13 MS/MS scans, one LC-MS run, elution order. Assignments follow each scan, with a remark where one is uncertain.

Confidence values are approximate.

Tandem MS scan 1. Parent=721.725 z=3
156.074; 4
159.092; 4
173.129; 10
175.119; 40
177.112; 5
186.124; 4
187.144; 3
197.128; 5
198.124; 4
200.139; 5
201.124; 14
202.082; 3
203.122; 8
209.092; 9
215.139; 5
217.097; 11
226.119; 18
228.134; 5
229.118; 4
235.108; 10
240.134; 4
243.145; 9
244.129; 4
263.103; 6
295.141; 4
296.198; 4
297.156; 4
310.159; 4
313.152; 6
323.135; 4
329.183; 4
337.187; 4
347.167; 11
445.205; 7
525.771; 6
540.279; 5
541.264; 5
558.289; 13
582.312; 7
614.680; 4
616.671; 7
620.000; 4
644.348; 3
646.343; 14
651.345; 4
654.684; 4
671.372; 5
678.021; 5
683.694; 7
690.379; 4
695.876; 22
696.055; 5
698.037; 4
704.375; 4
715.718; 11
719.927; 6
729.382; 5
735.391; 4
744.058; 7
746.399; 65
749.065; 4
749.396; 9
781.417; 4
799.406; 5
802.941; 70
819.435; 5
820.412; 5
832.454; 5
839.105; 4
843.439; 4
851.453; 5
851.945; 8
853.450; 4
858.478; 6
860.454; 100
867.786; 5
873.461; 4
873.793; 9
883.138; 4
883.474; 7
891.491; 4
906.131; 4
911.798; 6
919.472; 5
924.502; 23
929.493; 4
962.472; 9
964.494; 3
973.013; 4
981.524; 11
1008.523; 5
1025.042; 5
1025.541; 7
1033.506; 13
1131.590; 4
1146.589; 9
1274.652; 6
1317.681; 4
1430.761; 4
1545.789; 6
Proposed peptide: LSNKDITVQIAYARIEGDR with an M+1 precursor
Est. probability: 0.99
Chemical formula: C93H156N28O31
Monoisotopic mass: 2161.1491 Da
Matched intensity: 67%
Assignments:
a2 173.129
y1 175.119
int. IT-CO 187.144
int. IT-H2O 197.128
int. VQ-CO 200.139
b2 201.124
int. SN 202.082
int. IT 215.139
int. VQ 228.134
int. DI 229.118
int. AY 235.108
int. NK 243.145
int. KD 244.129
b3-H2O 297.156
int. TVQ 329.183
y3 347.167
int. SNKD 445.205
y9++ 525.771
b5-H2O 540.279
b5-NH3 541.264
b5 558.289
y10++ 582.312
y16+++ 616.671
y11++ 646.343
y17+++ 654.684
b6 671.372
y18+++ 683.694
y12++ 695.876
precursor-NH3+++ 715.718
y13++ 746.399
y7-NH3 799.406
y14++ 802.941
y15-H2O++ 851.453
y15-NH3++ 851.945
y15++ 860.454
y16++ 924.502
y8-NH3 962.472
y17-NH3++ 973.013
y17++ 981.524
y18++ 1025.042
y18++ isotope 1025.541
y9-NH3 1033.506
y10-NH3 1146.589
y11-NH3 1274.652

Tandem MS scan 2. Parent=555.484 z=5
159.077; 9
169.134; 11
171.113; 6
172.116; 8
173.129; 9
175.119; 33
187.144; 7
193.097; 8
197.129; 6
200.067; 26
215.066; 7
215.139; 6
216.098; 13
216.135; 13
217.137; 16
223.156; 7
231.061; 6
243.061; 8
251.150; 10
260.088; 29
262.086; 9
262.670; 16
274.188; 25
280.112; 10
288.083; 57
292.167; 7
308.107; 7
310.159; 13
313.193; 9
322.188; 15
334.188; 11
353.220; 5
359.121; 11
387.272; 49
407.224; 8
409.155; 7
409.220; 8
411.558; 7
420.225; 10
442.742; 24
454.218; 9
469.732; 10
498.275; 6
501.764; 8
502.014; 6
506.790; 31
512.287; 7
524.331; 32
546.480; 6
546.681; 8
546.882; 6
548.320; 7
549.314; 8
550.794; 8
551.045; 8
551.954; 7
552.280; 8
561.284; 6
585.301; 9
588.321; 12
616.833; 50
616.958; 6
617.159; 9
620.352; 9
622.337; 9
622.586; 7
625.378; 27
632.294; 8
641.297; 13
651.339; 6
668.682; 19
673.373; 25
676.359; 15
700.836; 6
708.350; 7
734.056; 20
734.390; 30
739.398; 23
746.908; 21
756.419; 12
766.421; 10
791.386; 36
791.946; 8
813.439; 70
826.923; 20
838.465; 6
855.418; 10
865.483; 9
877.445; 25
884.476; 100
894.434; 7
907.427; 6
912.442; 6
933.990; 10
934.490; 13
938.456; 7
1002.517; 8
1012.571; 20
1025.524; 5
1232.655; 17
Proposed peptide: [Carbamidomethyl]-DDASKPVHLTC[Carbamidomethyl]FIGYKAGMTHIVR
Est. probability: 0.75
Assignments:
int. AS 159.077
int. PV-CO 169.134
int. IG 171.113
y1 175.119
int. LT-CO 187.144
int. PV 197.129
int. LT 215.139
int. SK 216.135
int. HL-CO 223.156
int. HL 251.150
a2 260.088
int. TC[Carbamidomethyl] 262.086
y4++ 262.670
y2 274.188
int. C[Carbamidomethyl]F-CO 280.112
b2 288.083
int. YK 292.167
int. C[Carbamidomethyl]F 308.107
y5++ 313.193
int. PVH 334.188
b3 359.121
y3 387.272
y7++ 407.224
int. TC[Carbamidomethyl]F 409.155
y11+++ 411.558
int. GYKA 420.225
y8++ 442.742
b8++ 454.218
y13+++ 498.275
y9++ 506.790
y4 524.331
int. PVHLT 548.320
b10-H2O++ 552.280
b10++ 561.284
y15+++ 585.301
y10++ 588.321
y11++ 616.833
y5 625.378
b11-H2O++ 632.294
b11++ 641.297
y17+++ 668.682
y12++ 673.373
int. PVHLTC[Carbamidomethyl] 708.350
y19+++ 734.056
y19+++ isotope 734.390
y6-NH3 739.398
y13++ 746.908
y6 756.419
y7 813.439
y14++ 826.923
y15++ 877.445
y8 884.476
b8 907.427
y16++ 933.990
y16++ isotope 934.490
y17++ 1002.517
y9 1012.571
y11 1232.655

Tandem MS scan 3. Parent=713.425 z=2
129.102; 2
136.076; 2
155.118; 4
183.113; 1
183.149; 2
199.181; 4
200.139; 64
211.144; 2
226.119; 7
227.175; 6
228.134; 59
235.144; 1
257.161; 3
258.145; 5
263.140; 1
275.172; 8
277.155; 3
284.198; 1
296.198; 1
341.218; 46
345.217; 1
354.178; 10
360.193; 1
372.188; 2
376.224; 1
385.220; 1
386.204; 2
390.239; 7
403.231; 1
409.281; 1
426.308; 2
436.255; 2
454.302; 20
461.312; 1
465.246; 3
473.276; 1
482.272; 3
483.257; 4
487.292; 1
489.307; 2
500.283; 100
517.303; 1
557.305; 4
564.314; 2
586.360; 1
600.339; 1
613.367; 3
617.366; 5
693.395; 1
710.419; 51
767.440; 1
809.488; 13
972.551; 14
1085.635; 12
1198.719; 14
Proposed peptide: [Carbamidomethyl]-AVIIYVPIPQQK
Est. probability: 0.75
Assignments:
y1-H2O 129.102
immonium Y 136.076
int. PI-CO 183.149
int. II-CO 199.181
a2 200.139
int. PI 211.144
int. PQ 226.119
int. II 227.175
b2 228.134
int. YV-CO 235.144
y2-H2O 257.161
y2-NH3 258.145
int. YV 263.140
y2 275.172
int. IY 277.155
b3 341.218
int. PQQ 354.178
int. YVP 360.193
int. IYV 376.224
y3-H2O 385.220
y3-NH3 386.204
int. IIY 390.239
y3 403.231
a4 426.308
int. PIPQ 436.255
b4 454.302
int. IYVP 473.276
y4-H2O 482.272
y4-NH3 483.257
int. VIIY 489.307
y4 500.283
int. PIPQQ 564.314
y5 613.367
b5 617.366
y6-NH3 693.395
y6 710.419
y7 809.488
y8 972.551
y9 1085.635
y10 1198.719

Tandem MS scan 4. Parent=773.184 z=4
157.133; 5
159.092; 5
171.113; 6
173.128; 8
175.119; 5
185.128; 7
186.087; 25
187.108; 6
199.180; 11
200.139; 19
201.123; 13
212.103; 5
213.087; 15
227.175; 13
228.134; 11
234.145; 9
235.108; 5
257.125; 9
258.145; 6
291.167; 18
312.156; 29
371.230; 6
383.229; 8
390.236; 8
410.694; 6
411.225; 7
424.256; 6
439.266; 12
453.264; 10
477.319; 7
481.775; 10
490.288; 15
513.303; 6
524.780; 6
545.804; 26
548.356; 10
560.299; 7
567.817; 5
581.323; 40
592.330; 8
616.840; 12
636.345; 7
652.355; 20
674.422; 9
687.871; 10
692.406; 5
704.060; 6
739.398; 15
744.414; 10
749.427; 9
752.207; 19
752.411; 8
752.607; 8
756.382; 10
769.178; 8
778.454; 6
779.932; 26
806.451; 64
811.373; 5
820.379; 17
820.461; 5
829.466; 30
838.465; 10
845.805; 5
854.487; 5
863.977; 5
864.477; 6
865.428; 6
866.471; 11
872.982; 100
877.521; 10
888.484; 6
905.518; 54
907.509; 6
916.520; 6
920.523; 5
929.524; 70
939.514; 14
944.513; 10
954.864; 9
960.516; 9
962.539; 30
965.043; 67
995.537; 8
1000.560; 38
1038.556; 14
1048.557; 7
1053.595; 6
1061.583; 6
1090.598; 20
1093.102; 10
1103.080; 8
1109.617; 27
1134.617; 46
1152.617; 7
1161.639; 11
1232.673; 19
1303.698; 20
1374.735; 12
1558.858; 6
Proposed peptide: ILIHAGSGGVGQAAISVALAH[Carbamidomethyl]GLTVFTTVGSK
Est. probability: 0.75
Assignments:
int. AI-CO 157.133
int. VA 171.113
int. IS-CO 173.128
int. AI 185.128
int. GQ 186.087
y4-NH3++ 187.108
a2 199.180
int. IS 201.123
b2 227.175
y2 234.145
int. GQA 257.125
int. SVA 258.145
y3 291.167
int. AISV 371.230
y4 390.236
y8-NH3++ 411.225
b10++ 453.264
b4 477.319
b11++ 481.775
b12++ 545.804
b5 548.356
b13++ 581.323
y6 592.330
b14++ 616.840
y12++ 652.355
y13++ 687.871
b7 692.406
y7 739.398
y14++ 744.414
b8 749.427
a9 778.454
y15++ 779.932
b9 806.451
y8-H2O 820.461
y16++ 829.466
y8 838.465
y17-H2O++ 863.977
y17-NH3++ 864.477
y17++ 872.982
a10 877.521
b10 905.518
y18-H2O++ 920.523
y18++ 929.524
y9 939.514
b11 962.539
y19++ 965.043
y20++ 1000.560
b12 1090.598
y22++ 1093.102
y11 1109.617
b13 1161.639
b14 1232.673
y12 1303.698
y13 1374.735
y15 1558.858

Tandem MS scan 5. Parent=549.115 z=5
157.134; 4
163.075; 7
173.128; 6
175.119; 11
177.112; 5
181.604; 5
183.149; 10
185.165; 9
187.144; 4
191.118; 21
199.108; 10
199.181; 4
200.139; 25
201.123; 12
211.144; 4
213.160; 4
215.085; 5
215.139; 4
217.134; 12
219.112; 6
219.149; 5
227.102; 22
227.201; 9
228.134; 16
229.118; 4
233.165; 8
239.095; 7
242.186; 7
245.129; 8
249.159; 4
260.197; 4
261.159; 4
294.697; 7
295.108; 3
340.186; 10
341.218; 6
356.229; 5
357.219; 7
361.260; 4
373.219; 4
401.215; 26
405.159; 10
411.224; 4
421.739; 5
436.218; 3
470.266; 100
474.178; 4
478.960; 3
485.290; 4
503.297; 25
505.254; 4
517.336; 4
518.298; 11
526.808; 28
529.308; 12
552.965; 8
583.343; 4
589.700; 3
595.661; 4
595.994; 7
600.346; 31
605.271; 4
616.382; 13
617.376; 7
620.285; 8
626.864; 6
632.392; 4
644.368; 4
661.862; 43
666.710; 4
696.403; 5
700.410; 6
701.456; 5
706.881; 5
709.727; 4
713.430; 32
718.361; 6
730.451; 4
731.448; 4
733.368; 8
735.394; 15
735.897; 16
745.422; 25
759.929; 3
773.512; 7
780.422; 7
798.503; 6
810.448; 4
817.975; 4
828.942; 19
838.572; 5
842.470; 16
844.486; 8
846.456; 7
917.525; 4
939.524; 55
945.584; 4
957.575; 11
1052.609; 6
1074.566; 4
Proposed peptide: [Carbamidomethyl]-GIKFLEVIKPFC[Carbamidomethyl]SILPEIAKPER
Est. probability: 0.75
Assignments:
int. SI-CO 173.128
y1 175.119
int. LP-CO 183.149
int. VI-CO 185.165
int. PE-CO 199.108
a2 200.139
int. SI 201.123
int. LP 211.144
int. VI 213.160
int. PF-CO 217.134
int. PE 227.102
b2 228.134
int. EV 229.118
int. FL-CO 233.165
int. IK 242.186
int. PF 245.129
int. FL 261.159
int. LPE 340.186
b3 356.229
y6++ 357.219
b6++ 373.219
y3 401.215
int. PFC[Carbamidomethyl] 405.159
int. PEIA 411.224
y7++ 421.739
y8++ 470.266
b4-H2O 485.290
b4 503.297
y9-NH3++ 518.298
y9++ 526.808
y4 529.308
y14+++ 552.965
y15+++ 595.661
y15+++ isotope 595.994
y5 600.346
int. PFC[Carbamidomethyl]SI 605.271
b5 616.382
y11++ 626.864
y6-NH3 696.403
y12++ 706.881
y6 713.430
int. PFC[Carbamidomethyl]SIL 718.361
b6 745.422
y13++ 780.422
y14++ 828.942
y7 842.470
b7 844.486
y8 939.524
b8 957.575
y9 1052.609

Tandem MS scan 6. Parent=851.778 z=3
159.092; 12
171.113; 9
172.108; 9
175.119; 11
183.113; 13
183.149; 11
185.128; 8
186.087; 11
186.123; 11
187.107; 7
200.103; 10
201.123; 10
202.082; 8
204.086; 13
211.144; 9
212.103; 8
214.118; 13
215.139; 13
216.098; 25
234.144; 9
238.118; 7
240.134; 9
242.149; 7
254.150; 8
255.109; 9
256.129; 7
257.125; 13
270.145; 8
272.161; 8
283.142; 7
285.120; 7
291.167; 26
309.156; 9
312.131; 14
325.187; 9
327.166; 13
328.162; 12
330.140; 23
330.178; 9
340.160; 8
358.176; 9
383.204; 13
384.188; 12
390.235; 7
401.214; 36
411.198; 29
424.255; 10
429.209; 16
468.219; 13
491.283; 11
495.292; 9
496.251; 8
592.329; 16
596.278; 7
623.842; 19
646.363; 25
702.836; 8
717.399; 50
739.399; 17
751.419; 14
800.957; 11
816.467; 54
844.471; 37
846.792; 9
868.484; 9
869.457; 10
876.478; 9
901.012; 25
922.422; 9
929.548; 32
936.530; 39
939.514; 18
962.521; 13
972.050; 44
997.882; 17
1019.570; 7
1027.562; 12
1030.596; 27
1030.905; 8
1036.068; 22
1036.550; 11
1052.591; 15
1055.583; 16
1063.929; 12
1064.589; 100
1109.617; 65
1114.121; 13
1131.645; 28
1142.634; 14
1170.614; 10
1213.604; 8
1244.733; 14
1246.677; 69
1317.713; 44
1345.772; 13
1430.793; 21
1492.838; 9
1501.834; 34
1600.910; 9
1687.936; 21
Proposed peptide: NTGPLM[Oxidation]GMATAFTLTTLVATNARGK
Est. probability: 0.95
Chemical formula: C109H185N31O35S2
Monoisotopic mass: 2552.3091 Da
Matched intensity: 20%
Assignments:
y3-NH3++ 172.108
y2-H2O 186.123
y2-NH3 187.107
b2 216.098
b3-H2O 255.109
y6 646.363
y7 717.399
y8 816.467
y17++ 868.484
y9 929.548
y19++ 962.521
y10 1030.596
y11 1131.645
y12 1244.733
y13 1345.772
y14 1492.838

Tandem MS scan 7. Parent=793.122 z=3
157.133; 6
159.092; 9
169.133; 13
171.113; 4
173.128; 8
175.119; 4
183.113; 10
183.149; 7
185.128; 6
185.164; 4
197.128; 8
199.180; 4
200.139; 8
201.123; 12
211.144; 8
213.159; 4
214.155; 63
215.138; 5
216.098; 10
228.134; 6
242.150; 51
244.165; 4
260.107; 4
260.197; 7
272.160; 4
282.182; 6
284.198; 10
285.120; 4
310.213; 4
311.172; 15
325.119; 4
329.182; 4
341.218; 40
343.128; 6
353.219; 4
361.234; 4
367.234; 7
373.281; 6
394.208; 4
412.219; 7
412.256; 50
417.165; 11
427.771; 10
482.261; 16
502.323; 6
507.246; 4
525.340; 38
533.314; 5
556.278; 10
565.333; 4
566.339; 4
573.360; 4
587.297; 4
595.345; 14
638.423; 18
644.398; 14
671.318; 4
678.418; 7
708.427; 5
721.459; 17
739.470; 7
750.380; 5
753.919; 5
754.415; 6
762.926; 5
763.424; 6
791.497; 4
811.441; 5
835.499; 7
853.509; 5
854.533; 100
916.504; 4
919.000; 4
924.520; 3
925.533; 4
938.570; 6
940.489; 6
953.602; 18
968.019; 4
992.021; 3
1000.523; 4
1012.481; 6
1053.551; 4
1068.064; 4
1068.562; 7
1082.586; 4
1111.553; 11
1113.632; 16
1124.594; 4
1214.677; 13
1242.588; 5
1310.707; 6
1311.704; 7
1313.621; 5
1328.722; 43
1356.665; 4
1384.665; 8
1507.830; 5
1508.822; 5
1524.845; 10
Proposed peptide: [Carbamidomethyl]-ALVAIITNPVNTC[Carbamidomethyl]VPIAAEILK
Est. probability: 0.75
Assignments:
int. AI-CO 157.133
int. PV-CO 169.133
int. VA 171.113
int. PI-CO 183.149
int. AI 185.128
int. LV-CO 185.164
int. PV 197.128
int. PI 211.144
int. LV 213.159
a2 214.155
int. IT 215.138
int. TN 216.098
b2 242.150
int. C[Carbamidomethyl]V 260.107
y2 260.197
int. PIA 282.182
int. LVA 284.198
int. VPI 310.213
int. NPV 311.172
int. ITN 329.182
b3 341.218
int. PIAA 353.219
y3 373.281
int. TNPV 412.219
b4 412.256
y8++ 427.771
int. PIAAE 482.261
y4 502.323
b5 525.340
y5 573.360
int. PIAAEI 595.345
b6 638.423
y6 644.398
int. PVNTC[Carbamidomethyl]V 671.318
b7-H2O 721.459
b7 739.470
y14-H2O++ 753.919
y14-NH3++ 754.415
y14++ 762.926
y14++ isotope 763.424
y15-NH3++ 811.441
b8-H2O 835.499
b8 853.509
y8 854.533
y9 953.602
y10 1113.632
y11 1214.677
y12-H2O 1310.707
y12-NH3 1311.704
y12 1328.722
y14-NH3 1507.830
y14-NH3 isotope 1508.822
y14 1524.845

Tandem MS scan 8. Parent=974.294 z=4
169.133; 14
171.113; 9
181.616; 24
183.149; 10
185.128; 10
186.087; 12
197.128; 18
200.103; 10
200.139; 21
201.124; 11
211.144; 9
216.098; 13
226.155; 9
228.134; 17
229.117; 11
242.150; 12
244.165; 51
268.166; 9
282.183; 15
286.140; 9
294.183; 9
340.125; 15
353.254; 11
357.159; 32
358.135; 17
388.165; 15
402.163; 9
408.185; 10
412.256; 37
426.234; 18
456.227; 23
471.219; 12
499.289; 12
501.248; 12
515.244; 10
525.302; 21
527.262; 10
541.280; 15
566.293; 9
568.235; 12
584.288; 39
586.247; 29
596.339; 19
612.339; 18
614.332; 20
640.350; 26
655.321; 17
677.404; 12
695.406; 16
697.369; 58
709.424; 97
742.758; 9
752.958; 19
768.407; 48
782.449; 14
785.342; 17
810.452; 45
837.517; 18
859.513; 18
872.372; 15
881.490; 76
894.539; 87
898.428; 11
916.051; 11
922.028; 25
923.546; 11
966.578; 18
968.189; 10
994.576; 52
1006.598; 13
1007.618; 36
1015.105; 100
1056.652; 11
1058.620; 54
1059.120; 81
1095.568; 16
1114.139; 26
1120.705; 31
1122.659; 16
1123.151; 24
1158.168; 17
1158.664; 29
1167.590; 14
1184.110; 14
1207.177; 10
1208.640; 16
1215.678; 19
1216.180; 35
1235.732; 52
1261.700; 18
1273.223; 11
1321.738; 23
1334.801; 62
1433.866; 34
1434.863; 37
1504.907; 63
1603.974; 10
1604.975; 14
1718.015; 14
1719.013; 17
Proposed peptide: IAPVC[Carbamidomethyl]VQLIGNGQLDAQSPTLNVAVVDLLGKPLSPAPK with an M+1 precursor
Est. probability: 0.55
Other possibilities: IAPVC[Carbamidomethyl]VQLIGN[Deamidated]GQLDAQSPTLNVAVVDLLGKPLSPAPK, 0.40
A deamidated peptide is hard to tell from a heavier isotope of the unmodified one.
Assignments (first sequence):
int. PV-CO 169.133
int. IG 171.113
int. PL-CO 183.149
b2 185.128
int. GQ 186.087
int. PV 197.128
int. AQ 200.103
int. VQ-CO 200.139
int. LS 201.124
int. PL 211.144
int. QS 216.098
y2-H2O 226.155
int. VQ 228.134
int. LD 229.117
int. QL 242.150
y2 244.165
int. APV 268.166
b3 282.183
int. SPT 286.140
int. PVC[Carbamidomethyl] 357.159
int. C[Carbamidomethyl]VQ 388.165
int. DAQS 402.163
y4 412.256
int. PTLN 426.234
int. PVC[Carbamidomethyl]V 456.227
y5 499.289
int. C[Carbamidomethyl]VQL 501.248
int. PTLNV 525.302
b5 541.280
int. PVC[Carbamidomethyl]VQ 584.288
int. PTLNVA 596.339
b6 640.350
int. PVC[Carbamidomethyl]VQL 697.369
y7 709.424
y15++ 752.958
b7 768.407
y8 837.517
y17++ 859.513
b8 881.490
y9 894.539
y18++ 916.051
y19++ 966.578
b9 994.576
y20-NH3++ 1006.598
y10 1007.618
y20++ 1015.105
y21++ 1058.620
y21++ isotope 1059.120
y22-NH3++ 1114.139
y11 1120.705
y22++ 1122.659
y23++ 1158.168
y23++ isotope 1158.664
y24-NH3++ 1207.177
y24++ 1215.678
y24++ isotope 1216.180
y12 1235.732
y13 1334.801
y14 1433.866
y14 isotope 1434.863
y15 1504.907
y16 1603.974
y16 isotope 1604.975
y17 1718.015
y17 isotope 1719.013

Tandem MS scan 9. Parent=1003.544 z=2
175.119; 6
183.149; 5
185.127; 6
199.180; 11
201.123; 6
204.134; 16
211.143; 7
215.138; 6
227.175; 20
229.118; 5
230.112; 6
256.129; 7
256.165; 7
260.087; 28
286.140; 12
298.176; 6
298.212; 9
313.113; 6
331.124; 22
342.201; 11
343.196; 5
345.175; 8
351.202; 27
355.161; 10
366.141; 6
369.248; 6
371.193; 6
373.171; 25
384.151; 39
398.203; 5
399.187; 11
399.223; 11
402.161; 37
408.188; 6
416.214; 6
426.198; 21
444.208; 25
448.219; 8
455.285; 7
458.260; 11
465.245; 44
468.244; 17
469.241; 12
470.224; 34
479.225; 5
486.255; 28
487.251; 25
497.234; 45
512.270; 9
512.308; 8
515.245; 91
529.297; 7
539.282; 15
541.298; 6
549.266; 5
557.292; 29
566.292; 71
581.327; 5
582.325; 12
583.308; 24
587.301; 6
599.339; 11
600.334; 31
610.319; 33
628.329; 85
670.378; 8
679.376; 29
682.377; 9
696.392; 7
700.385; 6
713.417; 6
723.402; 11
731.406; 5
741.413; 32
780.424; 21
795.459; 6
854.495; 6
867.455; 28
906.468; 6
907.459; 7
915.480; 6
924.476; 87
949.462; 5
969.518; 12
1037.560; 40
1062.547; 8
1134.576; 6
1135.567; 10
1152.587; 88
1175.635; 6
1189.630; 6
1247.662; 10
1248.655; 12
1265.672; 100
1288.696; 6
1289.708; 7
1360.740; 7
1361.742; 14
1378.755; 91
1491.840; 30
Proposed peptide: unknown

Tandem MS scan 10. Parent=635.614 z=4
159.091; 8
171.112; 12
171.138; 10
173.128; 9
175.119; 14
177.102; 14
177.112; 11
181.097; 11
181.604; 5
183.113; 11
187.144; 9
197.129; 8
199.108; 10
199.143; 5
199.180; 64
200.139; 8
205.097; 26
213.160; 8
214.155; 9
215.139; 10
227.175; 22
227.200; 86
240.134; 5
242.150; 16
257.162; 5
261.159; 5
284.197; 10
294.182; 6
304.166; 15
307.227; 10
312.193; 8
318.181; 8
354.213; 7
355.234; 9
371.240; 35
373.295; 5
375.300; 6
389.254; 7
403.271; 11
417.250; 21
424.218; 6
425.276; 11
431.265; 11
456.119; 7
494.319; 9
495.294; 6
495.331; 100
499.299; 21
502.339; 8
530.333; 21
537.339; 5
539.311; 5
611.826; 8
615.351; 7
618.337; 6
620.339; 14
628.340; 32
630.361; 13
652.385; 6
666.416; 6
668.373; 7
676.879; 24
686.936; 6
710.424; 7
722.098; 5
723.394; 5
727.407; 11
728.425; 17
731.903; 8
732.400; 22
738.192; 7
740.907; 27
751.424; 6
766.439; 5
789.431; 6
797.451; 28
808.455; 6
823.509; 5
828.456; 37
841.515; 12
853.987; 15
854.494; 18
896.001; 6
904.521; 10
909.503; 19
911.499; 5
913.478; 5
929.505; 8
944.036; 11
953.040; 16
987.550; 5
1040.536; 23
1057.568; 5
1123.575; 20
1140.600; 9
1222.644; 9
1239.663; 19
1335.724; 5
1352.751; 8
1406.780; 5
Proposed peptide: unidentified

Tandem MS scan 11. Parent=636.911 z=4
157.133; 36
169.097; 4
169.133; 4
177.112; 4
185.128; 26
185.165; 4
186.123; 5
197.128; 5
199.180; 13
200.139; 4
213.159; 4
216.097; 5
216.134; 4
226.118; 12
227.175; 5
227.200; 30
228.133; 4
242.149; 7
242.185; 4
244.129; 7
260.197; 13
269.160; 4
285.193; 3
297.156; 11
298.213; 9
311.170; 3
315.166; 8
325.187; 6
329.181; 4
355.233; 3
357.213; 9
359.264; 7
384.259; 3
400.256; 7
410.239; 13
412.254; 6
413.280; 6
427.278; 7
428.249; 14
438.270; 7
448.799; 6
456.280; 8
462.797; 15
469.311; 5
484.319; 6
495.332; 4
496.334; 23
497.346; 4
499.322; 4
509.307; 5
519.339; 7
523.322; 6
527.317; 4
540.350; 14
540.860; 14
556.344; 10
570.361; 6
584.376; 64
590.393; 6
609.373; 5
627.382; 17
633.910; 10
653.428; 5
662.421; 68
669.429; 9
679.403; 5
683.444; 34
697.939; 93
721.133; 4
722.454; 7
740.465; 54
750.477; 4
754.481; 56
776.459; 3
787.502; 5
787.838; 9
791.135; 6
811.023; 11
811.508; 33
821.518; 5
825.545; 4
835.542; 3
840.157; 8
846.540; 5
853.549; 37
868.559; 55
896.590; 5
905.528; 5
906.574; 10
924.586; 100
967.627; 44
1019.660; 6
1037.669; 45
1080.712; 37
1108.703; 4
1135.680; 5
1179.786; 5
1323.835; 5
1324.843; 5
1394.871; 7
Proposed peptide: ALLSKGLGLAIIAGSVLVK[Carbamidomethyl]VPQVLK
Est. probability: 0.75
Assignments:
a2 157.133
int. VP-CO 169.133
b2 185.128
int. VL-CO 185.165
int. KG 186.123
int. VP 197.128
int. LL-CO 199.180
int. QV-CO 200.139
int. VL 213.159
int. AGS 216.097
int. SK 216.134
int. PQ 226.118
int. LL 227.175
int. QV 228.133
int. GLA 242.149
y2-H2O 242.185
int. GSV 244.129
y2 260.197
int. VK[Carbamidomethyl] 285.193
b3 298.213
int. AGSV 315.166
int. VPQ 325.187
int. IAGS 329.181
int. LGLA 355.233
int. GSVL 357.213
y3 359.264
int. VK[Carbamidomethyl]V 384.259
b9++ 427.278
int. PQVL 438.270
b10++ 462.797
y4-H2O 469.311
y8++ 484.319
b5-H2O 495.332
int. VLVK[Carbamidomethyl] 497.346
b11++ 519.339
y9++ 540.860
b6 570.361
y5 584.376
y10++ 590.393
y11++ 633.910
y12++ 662.421
b7 683.444
y13++ 697.939
b8-H2O 722.454
b8 740.465
y14++ 754.481
y23+++ 787.502
y23+++ isotope 787.838
y15++ 811.023
b9-H2O 835.542
y16++ 846.540
b9 853.549
y7 868.559
a10 896.590
b10-H2O 906.574
b10 924.586
y8 967.627
b11-H2O 1019.660
b11 1037.669
y9 1080.712
y10 1179.786
y12 1323.835
y12 isotope 1324.843
y13 1394.871

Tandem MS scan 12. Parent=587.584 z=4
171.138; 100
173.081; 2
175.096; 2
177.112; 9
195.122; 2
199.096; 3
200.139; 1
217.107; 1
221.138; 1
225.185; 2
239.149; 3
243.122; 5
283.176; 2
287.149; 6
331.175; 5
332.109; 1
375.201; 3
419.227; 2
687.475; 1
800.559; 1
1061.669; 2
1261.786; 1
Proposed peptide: SDELAQNVNLSINFLVSLLKK with an M+2 precursor
Est. probability: 0.90
Chemical formula: C105H177N27O33
Monoisotopic mass: 2344.3002 Da
Matched intensity: 4%
Assignments:
b3 332.109
y6 687.475
y7 800.559
y9 1061.669
y11 1261.786

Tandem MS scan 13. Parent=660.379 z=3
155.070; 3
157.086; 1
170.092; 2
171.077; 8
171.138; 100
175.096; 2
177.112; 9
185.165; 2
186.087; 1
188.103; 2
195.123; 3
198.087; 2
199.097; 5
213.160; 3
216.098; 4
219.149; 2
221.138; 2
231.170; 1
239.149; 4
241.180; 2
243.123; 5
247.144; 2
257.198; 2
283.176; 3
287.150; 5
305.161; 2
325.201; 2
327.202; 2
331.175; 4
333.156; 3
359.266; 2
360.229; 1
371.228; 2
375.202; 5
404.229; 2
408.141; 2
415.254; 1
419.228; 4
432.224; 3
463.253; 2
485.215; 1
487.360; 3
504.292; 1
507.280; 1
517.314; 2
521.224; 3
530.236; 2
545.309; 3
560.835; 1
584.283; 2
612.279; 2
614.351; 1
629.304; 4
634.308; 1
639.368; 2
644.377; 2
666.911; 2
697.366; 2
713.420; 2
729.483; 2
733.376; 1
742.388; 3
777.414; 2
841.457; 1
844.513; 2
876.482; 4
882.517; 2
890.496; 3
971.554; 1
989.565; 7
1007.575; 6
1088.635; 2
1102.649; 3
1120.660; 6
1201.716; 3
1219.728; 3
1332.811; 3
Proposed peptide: [Carbamidomethyl]-GTGGAFVLVLYDEIKKVL
Est. probability: 0.60
Assignments:
int. GGA 186.087
a2 188.103
b2-H2O 198.087
y2-H2O 213.160
b2 216.098
y2 231.170
int. GGAF 333.156
y3 359.266
int. FVL 360.229
int. EIK 371.228
int. GAFV 375.202
int. YDE 408.141
y4 487.360
y8++ 504.292
int. LYDE 521.224
b6-H2O 530.236
y9++ 560.835
b7-H2O 629.304
y11++ 666.911
y6 729.483
b8-H2O 742.388
b9-H2O 841.457
y7 844.513
y16++ 882.517
y8-H2O 989.565
y8 1007.575
y9-H2O 1102.649
y9 1120.660
y10-H2O 1201.716
y10 1219.728
y11 1332.811

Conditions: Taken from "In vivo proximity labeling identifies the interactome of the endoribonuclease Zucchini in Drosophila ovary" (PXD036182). Biological source: Drosophila melanogaster. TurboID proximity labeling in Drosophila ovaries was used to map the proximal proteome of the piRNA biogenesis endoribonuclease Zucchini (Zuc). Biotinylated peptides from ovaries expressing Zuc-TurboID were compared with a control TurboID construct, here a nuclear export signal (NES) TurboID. Recorded for this sample: material: ovary; genotype: transgenic Zucchini-TurboID; treatment: bait: Zucchini-TurboID; extract: streptavidin-enriched biotinylated peptides. Cleaved with trypsin. The peptide ions were fragmented by HCD; the mass spectrometer was Orbitrap Eclipse.